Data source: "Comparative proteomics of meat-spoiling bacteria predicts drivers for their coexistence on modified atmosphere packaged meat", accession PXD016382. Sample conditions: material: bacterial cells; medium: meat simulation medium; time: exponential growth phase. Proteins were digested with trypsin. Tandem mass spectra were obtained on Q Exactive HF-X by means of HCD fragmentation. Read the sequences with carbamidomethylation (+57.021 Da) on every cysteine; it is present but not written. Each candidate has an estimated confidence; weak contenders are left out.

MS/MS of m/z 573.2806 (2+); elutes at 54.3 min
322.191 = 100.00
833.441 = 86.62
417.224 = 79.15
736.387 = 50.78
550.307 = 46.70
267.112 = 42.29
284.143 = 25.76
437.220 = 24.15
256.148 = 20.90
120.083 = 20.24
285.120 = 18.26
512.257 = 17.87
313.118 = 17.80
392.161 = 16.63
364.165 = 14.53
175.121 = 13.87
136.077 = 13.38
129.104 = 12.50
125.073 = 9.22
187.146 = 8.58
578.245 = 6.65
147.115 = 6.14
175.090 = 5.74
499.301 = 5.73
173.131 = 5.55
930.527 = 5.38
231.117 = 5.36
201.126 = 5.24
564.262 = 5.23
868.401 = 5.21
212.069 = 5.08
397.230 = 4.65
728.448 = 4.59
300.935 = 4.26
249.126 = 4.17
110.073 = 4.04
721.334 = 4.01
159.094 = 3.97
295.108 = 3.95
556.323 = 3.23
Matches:
- N[Ammonia-loss]GGTPWLDFR (70%)
Assignments: 322.191 is y2; 833.441 is y6; 417.224 is y6^2; 736.387 is y5; 550.307 is y4; 284.143 is internal-PW; 437.220 is y3; 256.148 is internal-PW-28; 120.083 is Imm-F; 285.120 is a4; 512.257 is internal-PWLD; 313.118 is b4; 392.161 is b5-18; 175.121 is y1; 578.245 is b6-18; 212.069 is b3; 397.230 is internal-PWL; 159.094 is Imm-W; 295.108 is b4-18